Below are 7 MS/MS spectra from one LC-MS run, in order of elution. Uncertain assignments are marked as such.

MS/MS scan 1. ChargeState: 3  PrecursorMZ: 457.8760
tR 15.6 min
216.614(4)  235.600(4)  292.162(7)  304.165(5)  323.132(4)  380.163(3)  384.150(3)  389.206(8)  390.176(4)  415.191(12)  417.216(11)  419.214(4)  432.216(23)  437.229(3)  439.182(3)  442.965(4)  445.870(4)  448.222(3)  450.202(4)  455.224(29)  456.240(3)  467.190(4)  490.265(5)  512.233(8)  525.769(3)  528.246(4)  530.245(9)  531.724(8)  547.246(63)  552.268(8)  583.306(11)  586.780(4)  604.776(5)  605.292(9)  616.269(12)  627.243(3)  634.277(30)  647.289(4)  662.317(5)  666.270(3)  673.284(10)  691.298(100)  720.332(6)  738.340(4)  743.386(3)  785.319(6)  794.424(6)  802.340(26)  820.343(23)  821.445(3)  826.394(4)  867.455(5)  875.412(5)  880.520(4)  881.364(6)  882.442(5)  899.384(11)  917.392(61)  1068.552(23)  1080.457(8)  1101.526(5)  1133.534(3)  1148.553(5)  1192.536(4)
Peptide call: YKYPEGSDQER
Posterior probability: 99%
Assigned peaks:
216.614(4)(y3^2+)  235.600(4)(none)  292.162(7)(b2)  304.165(5)(y2)  323.132(4)(none)  380.163(3)(none)  384.150(3)(none)  389.206(8)(none)  390.176(4)(none)  415.191(12)(y3-NH3)  417.216(11)(none)  419.214(4)(none)  432.216(23)(y3)  437.229(3)(none)  439.182(3)(none)  442.965(4)(none)  445.870(4)(none)  448.222(3)(none)  450.202(4)(y8-H2O^2+)  455.224(29)(b3)  456.240(3)(none)  467.190(4)(none)  490.265(5)(none)  512.233(8)(none)  525.769(3)(none)  528.246(4)(none)  530.245(9)(none)  531.724(8)(y9-H2O^2+)  547.246(63)(y4)  552.268(8)(none)  583.306(11)(none)  586.780(4)(none)  604.776(5)(y10^2+)  605.292(9)(none)  616.269(12)(y5-H2O)  627.243(3)(none)  634.277(30)(y5)  647.289(4)(none)  662.317(5)(none)  666.270(3)(none)  673.284(10)(y6-H2O)  691.298(100)(y6)  720.332(6)(b6-H2O)  738.340(4)(b6)  743.386(3)(none)  785.319(6)(none)  794.424(6)(none)  802.340(26)(y7-H2O)  820.343(23)(y7)  821.445(3)(none)  826.394(4)(none)  867.455(5)(none)  875.412(5)(none)  880.520(4)(none)  881.364(6)(none)  882.442(5)(none)  899.384(11)(y8-H2O)  917.392(61)(y8)  1068.552(23)(none)  1080.457(8)(y9)  1101.526(5)(none)  1133.534(3)(none)  1148.553(5)(none)  1192.536(4)(none)

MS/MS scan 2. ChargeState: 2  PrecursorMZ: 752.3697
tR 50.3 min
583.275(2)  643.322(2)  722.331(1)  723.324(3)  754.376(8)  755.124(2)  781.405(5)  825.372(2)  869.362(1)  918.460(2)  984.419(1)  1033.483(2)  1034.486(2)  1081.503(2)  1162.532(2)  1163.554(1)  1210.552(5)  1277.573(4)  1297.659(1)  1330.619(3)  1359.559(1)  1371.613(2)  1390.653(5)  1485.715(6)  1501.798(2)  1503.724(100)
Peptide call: LLDEDHTGTVEFK
Posterior probability: 99%
Assigned peaks:
583.275(2)(none)  643.322(2)(none)  722.331(1)(none)  723.324(3)(b6)  754.376(8)(none)  755.124(2)(none)  781.405(5)(y7)  825.372(2)(none)  869.362(1)(none)  918.460(2)(y8)  984.419(1)(none)  1033.483(2)(y9)  1034.486(2)(y9 iso1)  1081.503(2)(b10)  1162.532(2)(y10)  1163.554(1)(none)  1210.552(5)(b11)  1277.573(4)(y11)  1297.659(1)(none)  1330.619(3)(none)  1359.559(1)(none)  1371.613(2)(none)  1390.653(5)(y12)  1485.715(6)(none)  1501.798(2)(none)  1503.724(100)(p)

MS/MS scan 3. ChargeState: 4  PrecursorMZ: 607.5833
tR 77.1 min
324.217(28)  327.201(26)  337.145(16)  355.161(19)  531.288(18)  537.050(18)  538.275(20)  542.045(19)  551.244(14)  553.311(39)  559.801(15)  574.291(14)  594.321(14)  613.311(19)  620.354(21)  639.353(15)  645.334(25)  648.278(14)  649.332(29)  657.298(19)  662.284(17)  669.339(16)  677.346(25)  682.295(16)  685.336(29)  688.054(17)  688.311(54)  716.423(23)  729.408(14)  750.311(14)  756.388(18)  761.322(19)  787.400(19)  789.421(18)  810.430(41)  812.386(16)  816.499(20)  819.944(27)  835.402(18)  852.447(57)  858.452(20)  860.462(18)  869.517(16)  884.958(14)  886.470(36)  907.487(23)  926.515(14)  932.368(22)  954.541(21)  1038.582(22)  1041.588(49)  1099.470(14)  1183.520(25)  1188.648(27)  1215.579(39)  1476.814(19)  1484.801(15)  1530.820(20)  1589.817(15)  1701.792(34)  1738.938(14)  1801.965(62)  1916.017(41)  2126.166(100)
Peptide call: SNTPILVDGKDVM(ox)PEVNKVLDK
Posterior probability: 60%
Assigned peaks:
324.217(28)(none)  327.201(26)(none)  337.145(16)(none)  355.161(19)(none)  531.288(18)(none)  537.050(18)(none)  538.275(20)(none)  542.045(19)(none)  551.244(14)(none)  553.311(39)(none)  559.801(15)(none)  574.291(14)(none)  594.321(14)(none)  613.311(19)(none)  620.354(21)(none)  639.353(15)(none)  645.334(25)(none)  648.278(14)(none)  649.332(29)(none)  657.298(19)(none)  662.284(17)(none)  669.339(16)(none)  677.346(25)(none)  682.295(16)(none)  685.336(29)(b13-NH3^2+)  688.054(17)(none)  688.311(54)(none)  716.423(23)(y6)  729.408(14)(none)  750.311(14)(none)  756.388(18)(none)  761.322(19)(none)  787.400(19)(none)  789.421(18)(none)  810.430(41)(none)  812.386(16)(none)  816.499(20)(none)  819.944(27)(none)  835.402(18)(none)  852.447(57)(none)  858.452(20)(none)  860.462(18)(none)  869.517(16)(none)  884.958(14)(none)  886.470(36)(none)  907.487(23)(none)  926.515(14)(y8-H2O)  932.368(22)(none)  954.541(21)(none)  1038.582(22)(none)  1041.588(49)(y9)  1099.470(14)(none)  1183.520(25)(none)  1188.648(27)(y10)  1215.579(39)(none)  1476.814(19)(none)  1484.801(15)(none)  1530.820(20)(y13)  1589.817(15)(none)  1701.792(34)(none)  1738.938(14)(none)  1801.965(62)(y16)  1916.017(41)(none)  2126.166(100)(none)

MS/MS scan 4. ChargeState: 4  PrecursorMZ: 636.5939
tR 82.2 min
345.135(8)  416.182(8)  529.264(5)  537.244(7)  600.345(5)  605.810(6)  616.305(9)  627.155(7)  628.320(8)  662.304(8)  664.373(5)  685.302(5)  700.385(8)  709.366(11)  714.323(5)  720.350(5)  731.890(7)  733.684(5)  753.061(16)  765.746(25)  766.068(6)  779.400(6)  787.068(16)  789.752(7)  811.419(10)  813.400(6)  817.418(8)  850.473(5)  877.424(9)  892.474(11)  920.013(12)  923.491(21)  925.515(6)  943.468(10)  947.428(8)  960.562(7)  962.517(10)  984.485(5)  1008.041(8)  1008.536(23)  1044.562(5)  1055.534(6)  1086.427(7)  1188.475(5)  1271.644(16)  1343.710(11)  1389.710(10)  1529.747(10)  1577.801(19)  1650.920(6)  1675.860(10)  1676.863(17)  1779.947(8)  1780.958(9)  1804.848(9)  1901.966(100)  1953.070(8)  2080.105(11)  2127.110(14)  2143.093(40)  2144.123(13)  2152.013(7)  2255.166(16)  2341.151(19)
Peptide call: IASQELGPAVDKDKEALM(ox)EEILK
Posterior probability: 90%
Assigned peaks:
345.135(8)(none)  416.182(8)(none)  529.264(5)(b5)  537.244(7)(none)  600.345(5)(none)  605.810(6)(none)  616.305(9)(none)  627.155(7)(none)  628.320(8)(none)  662.304(8)(none)  664.373(5)(none)  685.302(5)(none)  700.385(8)(none)  709.366(11)(none)  714.323(5)(none)  720.350(5)(none)  731.890(7)(y12^2+)  733.684(5)(none)  753.061(16)(none)  765.746(25)(none)  766.068(6)(none)  779.400(6)(b8-NH3)  787.068(16)(y21^3+)  789.752(7)(none)  811.419(10)(none)  813.400(6)(none)  817.418(8)(none)  850.473(5)(none)  877.424(9)(none)  892.474(11)(none)  920.013(12)(none)  923.491(21)(none)  925.515(6)(none)  943.468(10)(none)  947.428(8)(none)  960.562(7)(none)  962.517(10)(y8)  984.485(5)(none)  1008.041(8)(y18^2+)  1008.536(23)(none)  1044.562(5)(none)  1055.534(6)(none)  1086.427(7)(none)  1188.475(5)(none)  1271.644(16)(none)  1343.710(11)(none)  1389.710(10)(none)  1529.747(10)(none)  1577.801(19)(y13)  1650.920(6)(none)  1675.860(10)(none)  1676.863(17)(y14)  1779.947(8)(none)  1780.958(9)(y16-CH4SO)  1804.848(9)(none)  1901.966(100)(y17)  1953.070(8)(none)  2080.105(11)(y19-CH4SO)  2127.110(14)(y19-NH3)  2143.093(40)(none)  2144.123(13)(y19)  2152.013(7)(none)  2255.166(16)(y20-NH3)  2341.151(19)(y21-H2O)

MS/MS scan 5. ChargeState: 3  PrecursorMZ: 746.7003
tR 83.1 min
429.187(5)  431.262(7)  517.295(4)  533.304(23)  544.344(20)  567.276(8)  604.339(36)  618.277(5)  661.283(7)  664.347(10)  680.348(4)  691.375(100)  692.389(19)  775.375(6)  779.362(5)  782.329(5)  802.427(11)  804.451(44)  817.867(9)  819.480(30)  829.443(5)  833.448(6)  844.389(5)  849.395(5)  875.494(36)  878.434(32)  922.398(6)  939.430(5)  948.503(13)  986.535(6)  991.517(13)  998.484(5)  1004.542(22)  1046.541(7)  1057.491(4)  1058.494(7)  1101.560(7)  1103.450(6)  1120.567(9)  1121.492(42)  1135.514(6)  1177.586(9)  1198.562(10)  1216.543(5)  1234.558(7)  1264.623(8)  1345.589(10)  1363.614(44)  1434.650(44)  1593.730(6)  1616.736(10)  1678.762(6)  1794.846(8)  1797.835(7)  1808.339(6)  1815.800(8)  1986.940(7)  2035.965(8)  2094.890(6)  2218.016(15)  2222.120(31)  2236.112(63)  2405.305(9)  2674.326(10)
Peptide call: VEKDTM(ox)SDQALEALSASLGTR
Posterior probability: 90%
Assigned peaks:
429.187(5)(none)  431.262(7)(none)  517.295(4)(none)  533.304(23)(y5)  544.344(20)(none)  567.276(8)(none)  604.339(36)(y6)  618.277(5)(none)  661.283(7)(none)  664.347(10)(none)  680.348(4)(none)  691.375(100)(y7)  692.389(19)(none)  775.375(6)(none)  779.362(5)(none)  782.329(5)(none)  802.427(11)(none)  804.451(44)(y8)  817.867(9)(b15^2+)  819.480(30)(none)  829.443(5)(none)  833.448(6)(none)  844.389(5)(b16-H2O^2+)  849.395(5)(none)  875.494(36)(y9)  878.434(32)(none)  922.398(6)(b8)  939.430(5)(none)  948.503(13)(none)  986.535(6)(y10-H2O)  991.517(13)(none)  998.484(5)(none)  1004.542(22)(y10)  1046.541(7)(none)  1057.491(4)(none)  1058.494(7)(none)  1101.560(7)(none)  1103.450(6)(b10-H2O)  1120.567(9)(none)  1121.492(42)(b10)  1135.514(6)(none)  1177.586(9)(none)  1198.562(10)(none)  1216.543(5)(b11-H2O)  1234.558(7)(b11)  1264.623(8)(none)  1345.589(10)(b12-H2O)  1363.614(44)(b12)  1434.650(44)(b13)  1593.730(6)(none)  1616.736(10)(b15-H2O)  1678.762(6)(none)  1794.846(8)(none)  1797.835(7)(none)  1808.339(6)(none)  1815.800(8)(none)  1986.940(7)(none)  2035.965(8)(none)  2094.890(6)(none)  2218.016(15)(none)  2222.120(31)(none)  2236.112(63)(none)  2405.305(9)(none)  2674.326(10)(none)

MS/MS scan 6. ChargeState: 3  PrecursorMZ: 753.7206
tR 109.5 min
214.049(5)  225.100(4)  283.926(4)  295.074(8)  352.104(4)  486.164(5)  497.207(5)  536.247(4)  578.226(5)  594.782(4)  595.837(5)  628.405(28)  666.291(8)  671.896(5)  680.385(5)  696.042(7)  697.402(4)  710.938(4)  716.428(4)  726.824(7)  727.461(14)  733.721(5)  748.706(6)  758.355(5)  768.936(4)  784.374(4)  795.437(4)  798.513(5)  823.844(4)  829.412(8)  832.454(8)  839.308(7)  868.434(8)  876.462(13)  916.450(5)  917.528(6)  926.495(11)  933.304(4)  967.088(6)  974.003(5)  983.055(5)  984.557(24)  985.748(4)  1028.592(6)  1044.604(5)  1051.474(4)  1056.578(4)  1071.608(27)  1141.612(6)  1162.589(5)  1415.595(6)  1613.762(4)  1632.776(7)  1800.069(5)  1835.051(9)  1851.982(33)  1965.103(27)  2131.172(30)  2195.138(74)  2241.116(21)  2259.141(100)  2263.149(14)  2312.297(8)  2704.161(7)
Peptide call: M(ox)M(ox)ITSQDVLHSWAVPTLGLK
Posterior probability: 90%
Assigned peaks:
214.049(5)(none)  225.100(4)(none)  283.926(4)(none)  295.074(8)(b2)  352.104(4)(none)  486.164(5)(none)  497.207(5)(none)  536.247(4)(none)  578.226(5)(b5-H2O)  594.782(4)(b10^2+)  595.837(5)(y11-H2O^2+)  628.405(28)(y6)  666.291(8)(none)  671.896(5)(none)  680.385(5)(none)  696.042(7)(none)  697.402(4)(none)  710.938(4)(none)  716.428(4)(none)  726.824(7)(none)  727.461(14)(y7)  733.721(5)(none)  748.706(6)(none)  758.355(5)(none)  768.936(4)(none)  784.374(4)(none)  795.437(4)(none)  798.513(5)(y8)  823.844(4)(none)  829.412(8)(none)  832.454(8)(y15^2+)  839.308(7)(b7)  868.434(8)(none)  876.462(13)(none)  916.450(5)(none)  917.528(6)(none)  926.495(11)(y17^2+)  933.304(4)(none)  967.088(6)(none)  974.003(5)(none)  983.055(5)(y18^2+)  984.557(24)(none)  985.748(4)(none)  1028.592(6)(none)  1044.604(5)(none)  1051.474(4)(b9)  1056.578(4)(y19^2+)  1071.608(27)(y10)  1141.612(6)(none)  1162.589(5)(none)  1415.595(6)(none)  1613.762(4)(b14-H2O)  1632.776(7)(none)  1800.069(5)(none)  1835.051(9)(none)  1851.982(33)(y17)  1965.103(27)(y18)  2131.172(30)(none)  2195.138(74)(none)  2241.116(21)(none)  2259.141(100)(p)  2263.149(14)(none)  2312.297(8)(none)  2704.161(7)(none)

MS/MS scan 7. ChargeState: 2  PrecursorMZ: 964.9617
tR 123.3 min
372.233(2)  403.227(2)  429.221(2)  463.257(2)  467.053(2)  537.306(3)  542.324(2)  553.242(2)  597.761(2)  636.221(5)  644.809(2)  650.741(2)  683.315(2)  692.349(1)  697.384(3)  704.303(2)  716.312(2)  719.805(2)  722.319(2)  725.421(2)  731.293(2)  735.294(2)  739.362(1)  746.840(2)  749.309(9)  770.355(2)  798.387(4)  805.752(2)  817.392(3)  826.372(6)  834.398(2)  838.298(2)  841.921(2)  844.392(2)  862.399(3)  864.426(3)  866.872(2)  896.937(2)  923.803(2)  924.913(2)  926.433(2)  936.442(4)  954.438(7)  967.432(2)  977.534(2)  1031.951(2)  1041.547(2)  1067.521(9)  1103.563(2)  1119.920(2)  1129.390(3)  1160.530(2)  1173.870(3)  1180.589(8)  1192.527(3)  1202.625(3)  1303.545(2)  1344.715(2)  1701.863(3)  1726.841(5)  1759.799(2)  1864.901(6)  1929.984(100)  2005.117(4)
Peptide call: M(ox)QSSADLIIQEFM(ox)DLR
Posterior probability: 90%
Assigned peaks:
372.233(2)(none)  403.227(2)(y3)  429.221(2)(none)  463.257(2)(none)  467.053(2)(none)  537.306(3)(none)  542.324(2)(none)  553.242(2)(none)  597.761(2)(none)  636.221(5)(b6)  644.809(2)(none)  650.741(2)(none)  683.315(2)(none)  692.349(1)(none)  697.384(3)(none)  704.303(2)(none)  716.312(2)(none)  719.805(2)(none)  722.319(2)(none)  725.421(2)(none)  731.293(2)(b7-H2O)  735.294(2)(none)  739.362(1)(none)  746.840(2)(none)  749.309(9)(b7)  770.355(2)(none)  798.387(4)(none)  805.752(2)(none)  817.392(3)(none)  826.372(6)(y6)  834.398(2)(a8)  838.298(2)(none)  841.921(2)(none)  844.392(2)(b8-H2O)  862.399(3)(b8)  864.426(3)(none)  866.872(2)(none)  896.937(2)(none)  923.803(2)(none)  924.913(2)(none)  926.433(2)(none)  936.442(4)(y7-H2O)  954.438(7)(y7)  967.432(2)(none)  977.534(2)(none)  1031.951(2)(none)  1041.547(2)(none)  1067.521(9)(y8)  1103.563(2)(none)  1119.920(2)(none)  1129.390(3)(none)  1160.530(2)(none)  1173.870(3)(none)  1180.589(8)(y9)  1192.527(3)(none)  1202.625(3)(none)  1303.545(2)(none)  1344.715(2)(y11-CH4SO)  1701.863(3)(none)  1726.841(5)(none)  1759.799(2)(none)  1864.901(6)(none)  1929.984(100)(none)  2005.117(4)(none)

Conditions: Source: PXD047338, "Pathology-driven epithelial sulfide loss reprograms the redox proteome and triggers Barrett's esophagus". Material from Homo sapiens was analysed. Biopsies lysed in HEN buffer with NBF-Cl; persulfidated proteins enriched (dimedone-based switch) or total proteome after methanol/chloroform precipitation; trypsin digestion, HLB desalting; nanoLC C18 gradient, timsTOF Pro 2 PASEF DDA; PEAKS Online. Experimental condition: material: esophageal biopsy. The peptides come from proteins digested with trypsin. Source instrument: timsTOF Pro 2.